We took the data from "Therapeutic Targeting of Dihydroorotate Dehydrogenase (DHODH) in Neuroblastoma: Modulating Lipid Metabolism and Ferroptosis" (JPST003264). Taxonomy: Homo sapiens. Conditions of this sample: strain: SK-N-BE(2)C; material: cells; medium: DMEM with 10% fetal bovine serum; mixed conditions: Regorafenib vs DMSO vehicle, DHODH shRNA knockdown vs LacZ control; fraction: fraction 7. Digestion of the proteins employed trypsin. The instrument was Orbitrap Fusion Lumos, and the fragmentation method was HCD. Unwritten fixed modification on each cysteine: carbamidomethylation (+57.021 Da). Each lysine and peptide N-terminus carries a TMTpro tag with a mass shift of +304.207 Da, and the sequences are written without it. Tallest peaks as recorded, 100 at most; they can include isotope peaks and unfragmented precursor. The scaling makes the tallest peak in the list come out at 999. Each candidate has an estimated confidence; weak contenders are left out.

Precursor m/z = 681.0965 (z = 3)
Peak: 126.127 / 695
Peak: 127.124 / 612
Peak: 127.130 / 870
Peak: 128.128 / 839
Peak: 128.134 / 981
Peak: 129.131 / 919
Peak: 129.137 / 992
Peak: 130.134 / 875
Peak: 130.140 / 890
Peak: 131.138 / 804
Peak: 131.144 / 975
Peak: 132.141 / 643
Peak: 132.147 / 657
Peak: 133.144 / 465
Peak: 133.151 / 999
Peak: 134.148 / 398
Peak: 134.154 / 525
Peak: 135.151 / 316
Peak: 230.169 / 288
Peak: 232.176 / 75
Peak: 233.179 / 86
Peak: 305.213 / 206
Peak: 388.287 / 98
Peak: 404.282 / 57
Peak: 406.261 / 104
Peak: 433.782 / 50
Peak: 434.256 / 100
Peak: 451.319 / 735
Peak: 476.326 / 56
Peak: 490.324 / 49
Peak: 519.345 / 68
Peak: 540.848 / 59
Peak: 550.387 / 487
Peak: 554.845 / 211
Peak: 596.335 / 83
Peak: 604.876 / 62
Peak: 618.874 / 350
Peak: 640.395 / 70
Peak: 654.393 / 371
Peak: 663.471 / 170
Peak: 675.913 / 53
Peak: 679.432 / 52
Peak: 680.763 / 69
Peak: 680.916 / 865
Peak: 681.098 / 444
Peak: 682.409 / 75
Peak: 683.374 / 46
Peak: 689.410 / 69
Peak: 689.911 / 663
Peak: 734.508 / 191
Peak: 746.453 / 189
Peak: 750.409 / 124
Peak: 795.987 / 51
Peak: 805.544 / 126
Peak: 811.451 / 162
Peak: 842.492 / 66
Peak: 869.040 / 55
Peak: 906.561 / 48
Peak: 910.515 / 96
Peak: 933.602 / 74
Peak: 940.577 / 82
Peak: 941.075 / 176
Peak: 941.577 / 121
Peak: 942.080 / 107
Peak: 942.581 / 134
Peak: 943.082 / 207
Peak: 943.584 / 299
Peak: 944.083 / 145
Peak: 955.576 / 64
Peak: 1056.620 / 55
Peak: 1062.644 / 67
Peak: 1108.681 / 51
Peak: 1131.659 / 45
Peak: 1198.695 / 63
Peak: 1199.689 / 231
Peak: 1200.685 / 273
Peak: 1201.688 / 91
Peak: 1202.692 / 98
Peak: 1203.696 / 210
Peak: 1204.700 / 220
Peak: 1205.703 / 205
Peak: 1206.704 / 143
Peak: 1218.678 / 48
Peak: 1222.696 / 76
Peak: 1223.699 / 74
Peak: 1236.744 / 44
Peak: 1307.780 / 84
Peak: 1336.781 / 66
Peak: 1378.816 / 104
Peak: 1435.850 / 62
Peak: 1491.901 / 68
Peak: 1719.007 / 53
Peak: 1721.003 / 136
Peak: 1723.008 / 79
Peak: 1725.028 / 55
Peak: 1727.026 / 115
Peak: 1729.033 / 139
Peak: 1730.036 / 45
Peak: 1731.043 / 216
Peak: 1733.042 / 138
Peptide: EKLEQAAIVK
Est. probability: 99%
Modifications: only the fixed ones
Calculated mass: 2040.2765 Da
Share of listed intensity explained: 72%
Bond coverage: 9 of 9
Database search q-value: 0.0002
Source protein: Peptidyl-prolyl cis-trans isomerase FKBP5 (FKBP5, Q13451)
Residues: 263-272
Protein's organism: Homo sapiens
Order not fixed by the main ion series: none
Ions assigned:
  126.127 reporter ion
  127.124 reporter ion
  127.130 reporter ion
  128.128 reporter ion
  128.134 reporter ion
  129.131 reporter ion
  129.137 reporter ion
  130.134 reporter ion
  130.140 reporter ion
  131.138 reporter ion
  131.144 reporter ion
  132.141 reporter ion
  132.147 reporter ion
  133.144 reporter ion
  133.151 reporter ion
  134.148 reporter ion
  134.154 reporter ion
  135.151 reporter ion
  305.213 intact tag
  406.261 a1
  433.782 b2(2+)
  434.256 b1
  451.319 y1
  490.324 b3(2+)
  550.387 y2
  554.845 b4(2+)
  618.874 b5(2+)
  654.393 b6(2+)
  663.471 y3
  681.098 p(3+)
  689.911 b7(2+)
  734.508 y4
  746.453 b8(2+)
  795.987 b9(2+)
  805.544 y5
  933.602 y6
  1062.644 y7
  1108.681 b4
  1236.744 b5
  1307.780 b6
  1378.816 b7
  1491.901 b8